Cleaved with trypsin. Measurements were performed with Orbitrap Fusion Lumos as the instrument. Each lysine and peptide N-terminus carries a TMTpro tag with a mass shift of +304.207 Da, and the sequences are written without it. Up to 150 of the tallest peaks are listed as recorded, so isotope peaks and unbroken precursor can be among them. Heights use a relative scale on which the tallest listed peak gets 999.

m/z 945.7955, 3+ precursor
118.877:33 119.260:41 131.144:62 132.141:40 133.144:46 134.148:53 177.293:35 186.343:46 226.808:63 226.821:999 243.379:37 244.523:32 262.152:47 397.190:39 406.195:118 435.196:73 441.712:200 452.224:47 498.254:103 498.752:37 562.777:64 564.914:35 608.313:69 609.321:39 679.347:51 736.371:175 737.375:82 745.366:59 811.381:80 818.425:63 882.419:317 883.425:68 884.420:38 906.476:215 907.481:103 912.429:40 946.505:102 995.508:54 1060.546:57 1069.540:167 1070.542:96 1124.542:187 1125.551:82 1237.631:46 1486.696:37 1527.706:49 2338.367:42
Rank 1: TM(+15.99)EEALELANDTQYGLGAGVW(+3.99)SR
Confidence: highly likely, 90%
Mods: oxidation on M2 and oxidation to kynurenine on W21
Calculated monoisotopic mass: 2834.3717 Da
Error: -2.5 ppm
Bonds covered: 13 of 22
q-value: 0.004
Neutral mass: 2834.365 Da
Ion assignments: [(131.144, "reporter"), (132.141, "reporter"), (133.144, "reporter"), (134.148, "reporter"), (262.152, "y2"), (435.196, "y3-NH3"), (452.224, "y3"), (608.313, "y5"), (609.321, "y5 iso1"), (679.347, "y6"), (736.371, "y7"), (737.375, "y7 iso1"), (811.381, "b4"), (818.425, "b5-CH4SO"), (882.419, "b5"), (883.425, "b5 iso1"), (906.476, "y9"), (907.481, "y9 iso1"), (912.429, "y17-NH3++"), (995.508, "b6"), (1060.546, "b7-CH4SO"), (1069.540, "y10"), (1070.542, "y10 iso1"), (1124.542, "b7"), (1125.551, "b7 iso1"), (1237.631, "b8"), (1527.706, "y14")]